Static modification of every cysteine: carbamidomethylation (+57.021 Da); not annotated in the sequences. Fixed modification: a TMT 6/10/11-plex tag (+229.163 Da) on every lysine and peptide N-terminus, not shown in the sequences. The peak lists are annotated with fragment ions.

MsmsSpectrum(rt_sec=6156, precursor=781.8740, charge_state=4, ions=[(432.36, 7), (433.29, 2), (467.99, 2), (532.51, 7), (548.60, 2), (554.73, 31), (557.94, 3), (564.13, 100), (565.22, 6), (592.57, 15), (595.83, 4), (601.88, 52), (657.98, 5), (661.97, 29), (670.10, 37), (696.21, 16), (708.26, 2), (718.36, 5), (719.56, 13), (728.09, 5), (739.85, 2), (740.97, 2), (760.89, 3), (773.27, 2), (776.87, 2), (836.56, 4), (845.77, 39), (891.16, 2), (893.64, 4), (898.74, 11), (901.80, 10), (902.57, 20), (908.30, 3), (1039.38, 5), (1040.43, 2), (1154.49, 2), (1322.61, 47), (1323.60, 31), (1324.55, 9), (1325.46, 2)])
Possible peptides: no peptide assigned

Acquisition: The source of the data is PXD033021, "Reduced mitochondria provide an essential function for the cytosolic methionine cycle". The sample is from Paratrimastix pyriformis. The sample: material: cells; tmt channels: differential centrifugation subcellular fractions (LOPIT). The digest was prepared with trypsin. Measured on Orbitrap Fusion (CID). MS2 resolution: low (0.5 m/z tolerance).